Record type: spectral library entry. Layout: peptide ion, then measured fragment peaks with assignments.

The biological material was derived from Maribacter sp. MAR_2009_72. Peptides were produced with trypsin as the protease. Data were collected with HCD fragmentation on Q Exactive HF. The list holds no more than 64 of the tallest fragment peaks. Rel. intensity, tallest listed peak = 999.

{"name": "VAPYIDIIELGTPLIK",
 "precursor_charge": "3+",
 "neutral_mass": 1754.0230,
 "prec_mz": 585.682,
 "peak_list": [[129.102,54,"y1-H2O"],[130.087,46,"y1-NH3"],[143.118,191,"a2"],[147.113,64,"y1"],[159.092,89],[171.113,146,"b2"],[175.119,89],[183.149,67],[201.123,615],[211.144,162],[229.118,581],[229.155,65],[233.129,150],[244.109,46],[246.156,58],[257.152,44],[260.197,104,"y2"],[261.124,200],[324.229,60,"int. PLI"],[328.187,90],[341.219,38],[359.240,62],[360.193,156],[369.213,82,"int. LGTP"],[378.166,35],[385.214,54],[407.207,45],[431.227,39,"b4"],[433.770,68],[464.288,66],[470.334,400,"y4"],[475.219,503],[482.298,66],[485.257,36],[487.298,192],[546.255,39],[554.275,170],[560.310,88],[571.383,65,"y5"],[588.302,271],[600.383,346],[610.393,135,"y6-H2O"],[628.403,486,"y6"],[645.324,57],[659.337,49,"b6"],[683.317,265],[701.387,162],[723.477,62,"y7-H2O"],[734.358,55],[741.488,317,"y7"],[758.410,100],[782.386,170],[786.462,210],[843.483,999],[845.451,41],[863.405,326],[866.537,73],[871.488,38],[884.545,237],[895.470,38],[942.550,275],[948.492,40],[976.488,155],[997.627,46]]}
Confidence in the match: 0.99

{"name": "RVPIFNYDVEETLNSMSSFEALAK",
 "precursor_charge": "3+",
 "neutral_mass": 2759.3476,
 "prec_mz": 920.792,
 "peak_list": [[200.139,72,"y2-H2O"],[202.082,80,"int. NS"],[213.087,127],[215.139,67,"int. TL"],[218.150,222,"y2"],[228.134,74,"int. LN"],[228.182,92,"a2"],[229.118,97,"int. VE"],[233.165,70],[241.082,96,"int. EE-H2O"],[256.177,242,"b2"],[259.093,107,"int. EE"],[279.097,71,"int. YD"],[324.119,142],[331.234,149,"y3"],[342.130,141],[402.272,220,"y4"],[466.314,308,"b4"],[503.262,115,"b8++"],[522.213,67],[531.316,121,"y5"],[552.796,91,"b9++"],[613.383,186,"b5"],[617.317,133,"b10++"],[644.381,72],[678.386,132,"y6"],[681.836,79,"b11++"],[715.414,146],[723.361,116,"b12-H2O++"],[727.427,271,"b6"],[732.365,141,"b12++"],[750.341,79],[765.416,237,"y7"],[847.448,217],[852.447,635,"y8"],[890.488,156,"b7"],[939.459,105],[946.516,125],[983.486,360,"y9"],[1005.515,999,"b8"],[1045.591,73],[1052.516,67,"y10-H2O"],[1070.519,516,"y10"],[1104.585,677,"b9"],[1128.605,77],[1166.555,111,"y11-H2O"],[1167.539,293,"y11-NH3"],[1184.564,809,"y11"],[1191.567,72],[1205.627,74,"a10"],[1233.628,531,"b10"],[1280.622,110,"y12-NH3"],[1287.562,84],[1288.547,98],[1297.648,176,"y12"],[1334.676,72,"a11"],[1362.672,351,"b11"],[1381.673,67,"y13-NH3"],[1398.693,119,"y13"],[1419.704,70],[1445.707,291,"b12-H2O"],[1463.722,212,"b12"],[1527.734,64,"y14"],[1576.799,132,"b13"]]}
Confidence in the match: 0.99

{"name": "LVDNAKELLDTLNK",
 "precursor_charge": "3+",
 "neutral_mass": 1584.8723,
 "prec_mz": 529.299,
 "peak_list": [[110.072,193],[120.081,438],[129.066,51],[129.102,393,"y1-H2O"],[130.086,83,"y1-NH3"],[136.076,133],[147.113,138,"y1"],[175.119,89],[185.165,792,"a2"],[200.140,77],[212.103,302],[213.160,177,"b2"],[226.118,76],[230.077,144],[244.129,74,"y2-NH3"],[247.108,186],[251.150,58],[261.156,256,"y2"],[265.118,350],[275.102,63],[289.162,88],[293.113,156],[301.114,70,"int. DNA"],[304.091,46],[325.187,227],[360.187,153],[365.192,55],[374.239,89,"y3"],[393.188,105],[394.209,111],[404.187,150],[417.223,52],[419.707,55],[428.713,107],[434.251,174],[462.246,141],[475.294,147,"y4"],[537.312,68,"y9++"],[542.280,98],[547.764,45],[558.253,76],[572.827,47,"y10++"],[590.315,199,"y5"],[590.803,562],[622.309,62],[626.322,60],[629.847,97,"y11++"],[671.333,72],[687.369,315,"y12++"],[703.405,118,"y6"],[719.362,999],[726.404,103],[736.906,143,"y13++"],[770.405,68,"b7"],[816.484,126,"y7"],[856.418,245],[883.485,60,"b8"],[899.446,48],[927.504,55,"y8-H2O"],[928.482,65],[945.526,240,"y8"],[969.505,61],[985.483,52],[1073.615,84,"y9"]]}
Confidence in the match: 0.99

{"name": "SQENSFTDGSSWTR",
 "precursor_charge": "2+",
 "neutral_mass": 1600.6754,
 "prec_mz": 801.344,
 "peak_list": [[120.081,82,"imm(F)"],[164.034,51],[175.119,174,"y1"],[181.061,258],[188.103,54,"a2"],[198.087,73,"b2-H2O"],[199.071,185,"b2-NH3"],[202.083,48,"int. NS"],[216.098,979,"b2"],[226.081,59,"int. EN-H2O"],[240.097,41,"int. QE-H2O"],[241.082,59],[244.093,63,"int. EN"],[258.109,65,"int. QE"],[276.166,150,"y2"],[310.102,38],[313.114,104,"int. ENS-H2O"],[318.144,33],[327.129,46,"b3-H2O"],[328.113,84,"b3-NH3"],[331.125,61,"int. ENS"],[345.141,254,"b3"],[355.124,48],[397.140,35],[414.165,56],[415.159,51],[424.145,51],[432.185,32],[433.171,39],[442.159,93,"b4-NH3"],[459.182,65,"b4"],[462.247,126,"y3"],[493.164,52],[511.177,77],[528.199,42],[529.193,56,"b5-NH3"],[544.202,54],[546.216,88,"b5"],[549.277,217,"y4"],[561.230,32],[563.250,39,"y10-H2O++"],[636.310,116,"y5"],[658.251,40],[675.285,33],[676.257,43,"b6-NH3"],[686.439,59],[687.327,129],[693.331,815,"y6"],[773.363,38],[808.356,520,"y7"],[891.392,73,"y8-H2O"],[892.377,38,"y8-NH3"],[909.404,999,"y8"],[1038.457,35,"y9-H2O"],[1056.473,621,"y9"],[1125.489,74,"y10-H2O"],[1143.506,563,"y10"],[1239.548,61,"y11-H2O"],[1240.526,139,"y11-NH3"],[1257.548,529,"y11"],[1351.540,36],[1368.584,102,"y12-H2O"],[1369.575,156,"y12-NH3"],[1386.592,456,"y12"]]}
Confidence in the match: 0.99